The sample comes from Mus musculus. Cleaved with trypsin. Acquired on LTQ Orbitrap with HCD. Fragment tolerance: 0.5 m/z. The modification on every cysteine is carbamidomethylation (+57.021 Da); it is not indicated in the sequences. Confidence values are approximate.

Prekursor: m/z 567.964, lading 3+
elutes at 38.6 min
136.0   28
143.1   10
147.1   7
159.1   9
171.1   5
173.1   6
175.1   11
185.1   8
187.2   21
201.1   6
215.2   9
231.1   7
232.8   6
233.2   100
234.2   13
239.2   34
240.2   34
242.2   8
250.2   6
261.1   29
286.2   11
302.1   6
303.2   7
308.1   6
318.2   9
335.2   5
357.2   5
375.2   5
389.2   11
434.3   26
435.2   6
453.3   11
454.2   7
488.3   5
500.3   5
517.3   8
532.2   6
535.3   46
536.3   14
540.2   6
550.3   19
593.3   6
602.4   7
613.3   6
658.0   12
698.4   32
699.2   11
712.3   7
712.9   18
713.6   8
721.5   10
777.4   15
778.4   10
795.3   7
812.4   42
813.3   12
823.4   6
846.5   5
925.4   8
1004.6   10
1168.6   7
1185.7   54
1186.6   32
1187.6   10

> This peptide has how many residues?
13 amino acid residues.

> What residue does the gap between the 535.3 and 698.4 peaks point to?
That is a gap of 163.1, so it matches tyrosine (Y) (residue mass 163.1).

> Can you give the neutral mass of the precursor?
M = (m/z − 1.00728) × 3 = 1700.870 Da.

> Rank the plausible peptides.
{"FIQKPYINYTMQR": "very high, 99%"}

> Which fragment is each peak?
175.1 (y1), 303.2 (y2), 434.3 (y3), 535.3 (y4), 698.4 (y5), 812.4 (y6), 925.4 (y7), 1185.7 (y9), 593.3 (y9++), 721.5 (y11++), 261.1 (b2), 777.4 (b6), 1004.6 (b8), 286.2 (y2-NH3), 795.3 (y6-NH3), 1168.6 (y9-NH3), 712.3 (y11-H2O++), 500.3 (b4-NH3), 233.2 (a2), 389.2 (b3 or b6++), 136.0 (immonium Y), 435.2 (y3 13C), 536.3 (y4 13C), 699.2 (y5 13C), 778.4 (b6 13C), 813.3 (y6 13C), 1186.6 (y9 13C)

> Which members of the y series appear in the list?
y1, y2, y3, y4, y5, y6, y7, y9 and y11.

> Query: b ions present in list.
b2, b6 and b8.